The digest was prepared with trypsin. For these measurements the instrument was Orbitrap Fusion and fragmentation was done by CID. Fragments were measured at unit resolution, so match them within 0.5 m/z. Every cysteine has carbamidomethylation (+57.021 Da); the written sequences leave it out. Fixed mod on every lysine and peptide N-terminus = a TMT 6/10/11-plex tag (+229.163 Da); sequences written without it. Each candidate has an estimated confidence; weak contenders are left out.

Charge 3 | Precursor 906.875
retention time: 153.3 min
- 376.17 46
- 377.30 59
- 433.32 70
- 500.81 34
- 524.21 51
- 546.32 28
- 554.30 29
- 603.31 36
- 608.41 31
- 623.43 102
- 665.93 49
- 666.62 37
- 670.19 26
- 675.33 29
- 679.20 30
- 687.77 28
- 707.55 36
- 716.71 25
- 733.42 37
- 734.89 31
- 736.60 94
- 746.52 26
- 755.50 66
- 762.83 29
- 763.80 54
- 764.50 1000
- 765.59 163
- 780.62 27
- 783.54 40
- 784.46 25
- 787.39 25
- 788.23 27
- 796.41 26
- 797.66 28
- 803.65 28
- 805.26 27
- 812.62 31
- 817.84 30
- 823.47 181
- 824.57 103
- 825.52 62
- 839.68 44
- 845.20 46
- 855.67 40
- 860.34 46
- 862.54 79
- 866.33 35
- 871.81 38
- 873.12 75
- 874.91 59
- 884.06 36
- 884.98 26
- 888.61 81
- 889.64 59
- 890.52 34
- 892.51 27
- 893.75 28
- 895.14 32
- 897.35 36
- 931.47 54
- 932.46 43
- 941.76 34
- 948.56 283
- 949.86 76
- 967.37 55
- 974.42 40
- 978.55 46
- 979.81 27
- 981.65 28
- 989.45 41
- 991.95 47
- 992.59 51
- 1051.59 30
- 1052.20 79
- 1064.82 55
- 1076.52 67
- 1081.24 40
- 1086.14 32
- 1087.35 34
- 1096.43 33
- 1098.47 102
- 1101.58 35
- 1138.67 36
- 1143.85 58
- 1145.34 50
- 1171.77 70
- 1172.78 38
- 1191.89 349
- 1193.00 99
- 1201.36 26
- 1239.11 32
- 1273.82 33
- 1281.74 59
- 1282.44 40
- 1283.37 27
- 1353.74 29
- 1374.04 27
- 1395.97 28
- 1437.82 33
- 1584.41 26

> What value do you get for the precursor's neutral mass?
2717.603 Da, obtained as 3 × (m/z − 1.00728).

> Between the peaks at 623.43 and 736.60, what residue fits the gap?
Gap: 113.17 | Match: leucine or isoleucine (L/I) | Residue mass: 113.08

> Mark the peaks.
y1 376.17; b1 377.30; y2 433.32; b2 524.21; y3 546.32; b3 623.43; b4 736.60; y5 746.52; y10++ 764.50; b5 823.47; b5 13C 824.57; y14++ 948.56; y17++ 1098.47; b9 1191.89; b9 13C 1193.00

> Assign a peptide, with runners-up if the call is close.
{"FFVLSPGVDPVKEVEALGK": 0.99}

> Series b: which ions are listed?
b1, b2, b3, b4, b5 and b9.